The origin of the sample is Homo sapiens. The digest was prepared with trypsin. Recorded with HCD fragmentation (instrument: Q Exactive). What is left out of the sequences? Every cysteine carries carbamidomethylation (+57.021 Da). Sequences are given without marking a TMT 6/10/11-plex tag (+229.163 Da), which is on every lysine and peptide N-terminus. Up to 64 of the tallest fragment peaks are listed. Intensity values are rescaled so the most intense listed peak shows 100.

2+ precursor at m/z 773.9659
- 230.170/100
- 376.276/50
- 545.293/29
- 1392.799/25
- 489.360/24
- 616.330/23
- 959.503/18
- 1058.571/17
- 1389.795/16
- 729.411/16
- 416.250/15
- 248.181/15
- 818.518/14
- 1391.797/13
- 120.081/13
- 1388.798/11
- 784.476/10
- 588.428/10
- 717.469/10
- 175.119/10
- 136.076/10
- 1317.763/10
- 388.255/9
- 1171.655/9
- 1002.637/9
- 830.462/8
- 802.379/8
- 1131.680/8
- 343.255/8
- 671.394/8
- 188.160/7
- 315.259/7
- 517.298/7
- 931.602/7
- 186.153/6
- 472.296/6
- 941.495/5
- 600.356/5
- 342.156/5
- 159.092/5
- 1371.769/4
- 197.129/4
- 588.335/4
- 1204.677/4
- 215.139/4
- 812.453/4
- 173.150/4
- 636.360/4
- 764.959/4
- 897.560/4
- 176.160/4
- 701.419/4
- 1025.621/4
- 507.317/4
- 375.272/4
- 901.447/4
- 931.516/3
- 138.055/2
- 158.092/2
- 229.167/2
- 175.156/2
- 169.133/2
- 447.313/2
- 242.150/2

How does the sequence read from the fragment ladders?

The precursor ion (m/z 773.9659, charge 2+) has a neutral mass of 1545.917 Da.

The y-ion series, read from the C-terminus, with a start of 19.018 (water plus a proton):
y1 376.276: +357.258 = K(+229.16)
y2 489.360: +113.084 = L/I
y3 588.428: +99.068 = V
y4 717.469: +129.041 = E
y5 818.518: +101.049 = T
y6 931.602: +113.084 = L/I
y7 1002.637: +71.035 = A
y8 1131.680: +129.043 = E
End of the y ladder to MH+: 415.24 = W with the terminal +229.16

Series: b; read from: N-terminus; start: a proton (1.007):
b1 416.250: +415.243 = W with the terminal +229.16
b2 545.293: +129.043 = E
b3 616.330: +71.037 = A
b4 729.411: +113.081 = L/I
b5 830.462: +101.051 = T
b6 959.503: +129.041 = E
b7 1058.571: +99.068 = V
b8 1171.655: +113.084 = L/I
Last b -> MH+ - H2O (whole peptide): 357.26 = K(+229.16)

The peptide assignment is WEALTEVLK, for which the calculated mass is 1545.917 Da. The steps do not tell L from I, so the letters chosen there are not shown by the ladders.

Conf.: 0.99
Explained peaks:
230.170: intact tag
376.276: y1
545.293: b2
489.360: y2
616.330: b3
959.503: b6
1058.571: b7
729.411: b4
416.250: b1
818.518: y5
588.428: y3
717.469: y4
388.255: a1
1171.655: b8
1002.637: y7
830.462: b5
1131.680: y8
517.298: a2
931.602: y6
941.495: b6-H2O
159.092: Imm-W
197.129: internal LT-H2O
588.335: a3
215.139: internal LT
812.453: b5-H2O
764.959: precursor-H2O++
701.419: a4